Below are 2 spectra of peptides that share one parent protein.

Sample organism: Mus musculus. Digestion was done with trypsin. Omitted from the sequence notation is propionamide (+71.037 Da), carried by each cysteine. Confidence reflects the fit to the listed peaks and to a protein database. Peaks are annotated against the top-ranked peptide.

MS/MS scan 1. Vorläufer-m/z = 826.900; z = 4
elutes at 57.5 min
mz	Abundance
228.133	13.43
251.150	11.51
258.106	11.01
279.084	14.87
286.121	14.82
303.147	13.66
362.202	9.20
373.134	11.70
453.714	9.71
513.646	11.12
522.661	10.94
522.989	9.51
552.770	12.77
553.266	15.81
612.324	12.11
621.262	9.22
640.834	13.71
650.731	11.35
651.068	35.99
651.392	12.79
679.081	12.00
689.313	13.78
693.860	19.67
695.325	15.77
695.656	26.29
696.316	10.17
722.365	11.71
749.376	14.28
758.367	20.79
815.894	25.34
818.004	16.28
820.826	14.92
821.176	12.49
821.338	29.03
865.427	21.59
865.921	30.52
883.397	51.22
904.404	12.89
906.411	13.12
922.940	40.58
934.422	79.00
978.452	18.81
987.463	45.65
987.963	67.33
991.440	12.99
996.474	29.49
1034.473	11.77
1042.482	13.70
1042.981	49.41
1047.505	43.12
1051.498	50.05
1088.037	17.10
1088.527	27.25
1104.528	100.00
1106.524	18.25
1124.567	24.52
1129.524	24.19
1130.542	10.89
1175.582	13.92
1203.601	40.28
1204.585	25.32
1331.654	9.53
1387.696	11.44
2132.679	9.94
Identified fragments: 228.133 = internal VQ; 258.106 = internal QE; 373.134 = internal QED; 552.770 = b10(2+); 612.324 = y10(2+); 621.262 = b5; 689.313 = y5; 693.860 = y11(2+); 749.376 = y12-18(2+); 758.367 = y12(2+); 815.894 = y13(2+); 821.338 = b7; 865.427 = y14(2+); 865.921 = y14(2+) isotope; 883.397 = y7; 922.940 = y15(2+); 934.422 = b8; 978.452 = y16-18(2+); 987.463 = y16(2+); 987.963 = y16(2+) isotope; 996.474 = y8; 1042.482 = y17-18(2+); 1042.981 = y17-17(2+); 1047.505 = b9; 1051.498 = y17(2+); 1104.528 = b10; 1124.567 = y9; 1129.524 = y19(2+); 1203.601 = b11; 1331.654 = b12
Best candidate: ADYDREALLGVQEDVDEYVKLGHEEQQR (prob. 99%)

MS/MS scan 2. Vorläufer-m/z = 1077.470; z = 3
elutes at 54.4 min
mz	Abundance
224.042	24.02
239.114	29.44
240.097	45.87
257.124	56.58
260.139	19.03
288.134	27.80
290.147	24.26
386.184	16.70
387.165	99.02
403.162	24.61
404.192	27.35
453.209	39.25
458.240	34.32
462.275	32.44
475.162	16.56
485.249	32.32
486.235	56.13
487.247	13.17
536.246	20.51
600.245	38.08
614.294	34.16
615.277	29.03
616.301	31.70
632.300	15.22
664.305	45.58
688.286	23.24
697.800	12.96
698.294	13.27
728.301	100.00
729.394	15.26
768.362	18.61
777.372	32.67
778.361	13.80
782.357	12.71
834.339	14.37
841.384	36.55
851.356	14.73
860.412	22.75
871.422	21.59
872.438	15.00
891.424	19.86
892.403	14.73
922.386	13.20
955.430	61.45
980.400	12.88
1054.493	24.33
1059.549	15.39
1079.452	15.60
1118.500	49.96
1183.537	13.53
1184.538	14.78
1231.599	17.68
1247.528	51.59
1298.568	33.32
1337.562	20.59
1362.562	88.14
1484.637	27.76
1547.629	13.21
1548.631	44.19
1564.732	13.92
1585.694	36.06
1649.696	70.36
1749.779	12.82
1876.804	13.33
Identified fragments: 239.114 = b2-18; 240.097 = b2-17; 257.124 = b2; 260.139 = internal TW-28; 288.134 = internal TW; 290.147 = y2; 386.184 = b3-18; 387.165 = b3-17; 403.162 = internal TWD; 404.192 = b3; 453.209 = y3; 458.240 = internal AVTW; 485.249 = b4-18; 486.235 = b4-17; 536.246 = y4-64; 600.245 = y4; 614.294 = b5-18; 615.277 = b5-17; 632.300 = b5; 664.305 = y5-64; 697.800 = b12-17(2+); 728.301 = y5; 782.357 = b14-18(2+); 841.384 = y6; 891.424 = y7-64; 955.430 = y7; 1054.493 = y8-64; 1118.500 = y8; 1183.537 = y9-64; 1184.538 = y9-64 isotope; 1247.528 = y9; 1298.568 = y10-64; 1337.562 = b11-17; 1362.562 = y10; 1484.637 = y11-64; 1548.631 = y11; 1585.694 = y12-64; 1649.696 = y12; 1876.804 = y15
Best candidate: QQFVEYDKNSDGAVTWDEYNIQM(ox)YDR (prob. 99%)

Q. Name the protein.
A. Reticulocalbin-2 (Rcn2, Q8BP92).

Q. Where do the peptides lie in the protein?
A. ADYDREALLGVQEDVDEYVKLGHEEQQR (40-67), QQFVEYDKNSDGAVTWDEYNIQMYDR (107-132).

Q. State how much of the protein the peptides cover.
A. Sequence coverage is 17% (54 of 320 residues).